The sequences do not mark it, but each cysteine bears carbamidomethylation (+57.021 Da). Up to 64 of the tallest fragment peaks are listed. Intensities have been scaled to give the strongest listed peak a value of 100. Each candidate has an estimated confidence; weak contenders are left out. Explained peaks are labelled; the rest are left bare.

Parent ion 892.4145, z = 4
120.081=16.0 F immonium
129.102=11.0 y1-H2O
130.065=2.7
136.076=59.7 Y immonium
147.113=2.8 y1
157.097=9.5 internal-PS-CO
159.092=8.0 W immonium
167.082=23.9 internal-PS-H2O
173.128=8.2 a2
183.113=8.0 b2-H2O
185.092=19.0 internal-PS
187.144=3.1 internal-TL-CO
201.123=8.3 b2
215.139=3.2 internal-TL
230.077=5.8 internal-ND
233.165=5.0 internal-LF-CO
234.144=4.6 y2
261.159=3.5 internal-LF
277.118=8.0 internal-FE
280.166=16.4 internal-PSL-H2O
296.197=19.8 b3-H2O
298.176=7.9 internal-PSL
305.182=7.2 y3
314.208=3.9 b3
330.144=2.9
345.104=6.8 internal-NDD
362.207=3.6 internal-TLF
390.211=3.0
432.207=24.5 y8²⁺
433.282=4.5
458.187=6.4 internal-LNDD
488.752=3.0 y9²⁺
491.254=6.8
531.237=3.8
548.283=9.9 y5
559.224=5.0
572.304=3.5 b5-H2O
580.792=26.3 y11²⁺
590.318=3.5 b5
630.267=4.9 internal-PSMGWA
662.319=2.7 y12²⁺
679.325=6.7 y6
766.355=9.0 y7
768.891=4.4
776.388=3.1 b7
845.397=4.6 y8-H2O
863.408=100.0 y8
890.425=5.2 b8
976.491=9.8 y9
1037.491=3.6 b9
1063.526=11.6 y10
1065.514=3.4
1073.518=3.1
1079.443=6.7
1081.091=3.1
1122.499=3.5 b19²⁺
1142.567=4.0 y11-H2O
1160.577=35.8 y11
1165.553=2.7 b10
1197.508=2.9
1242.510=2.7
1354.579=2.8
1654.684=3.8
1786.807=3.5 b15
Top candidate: VTLFEGENFQGCKFELNDDYPSLPSMGWASK
Certainty: 0.99
Calculated monoisotopic mass: 3565.6170 Da | Mass error: +3.3 ppm | Matched intensity: 90% | Protein: Beta-crystallin A2 (CRYBA2, P26444) | Taxon: Bos taurus | Precursor neutral mass: 3565.629 Da

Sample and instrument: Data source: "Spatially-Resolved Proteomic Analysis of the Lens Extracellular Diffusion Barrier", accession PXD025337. The sample was taken from Bos taurus. Laser capture microdissection of three cortical regions; soluble and insoluble fractions prepared; reduction, alkylation, Lys-C/trypsin digestion; LC-MS/MS on Q Exactive Plus. Sample details: material: lens cortex (laser capture microdissected). Peptides were generated by digestion with trypsin. Instrument and fragmentation method: Q Exactive Plus, HCD.